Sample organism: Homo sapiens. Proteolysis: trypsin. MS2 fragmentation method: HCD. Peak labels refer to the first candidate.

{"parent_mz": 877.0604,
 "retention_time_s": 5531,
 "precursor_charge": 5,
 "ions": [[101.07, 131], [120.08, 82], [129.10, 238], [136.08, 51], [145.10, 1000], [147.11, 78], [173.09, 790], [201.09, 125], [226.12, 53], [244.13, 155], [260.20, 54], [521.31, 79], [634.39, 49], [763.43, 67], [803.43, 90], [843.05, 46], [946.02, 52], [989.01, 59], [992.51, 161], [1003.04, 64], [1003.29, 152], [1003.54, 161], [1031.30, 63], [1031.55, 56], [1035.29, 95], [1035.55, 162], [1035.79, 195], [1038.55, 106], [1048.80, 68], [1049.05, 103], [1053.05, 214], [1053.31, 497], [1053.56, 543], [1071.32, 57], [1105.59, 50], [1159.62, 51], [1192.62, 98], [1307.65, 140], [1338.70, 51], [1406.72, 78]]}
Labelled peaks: y1 147.11, y2 260.20, y4 521.31, y5 634.39, y6 763.43, y8 992.51, y9 1105.59, y10 1192.62, y11 1307.65, y12 1406.72, y14^2 803.43, y17^2 989.01, y18^2 1038.55, y20^2 1159.62, b2 173.09, b3 244.13, y1-H2O 129.10, b3-H2O 226.12, a2 145.10, int(AE) 201.09, imm F 120.08, imm Y 136.08
First choice: TAAENDFVVLKKDVDAAYLNKVELEAKVDSLNDEINFLK, probability 0.90
Elemental formula: C196H314N48O65 | Precursor error: -1.9 ppm | Backbone bonds with an ion: 16 of 38 | Protein match: Keratin, type II cytoskeletal 4 (KRT4, P19013) | Protein positions: 235-273 | Species: Homo sapiens | Observed mass: 4380.266 Da | Residues whose order the peaks leave open: T1-A2, E4-L19, N20-K21, E23-E25, A26-K27, N32-D33, N36-F37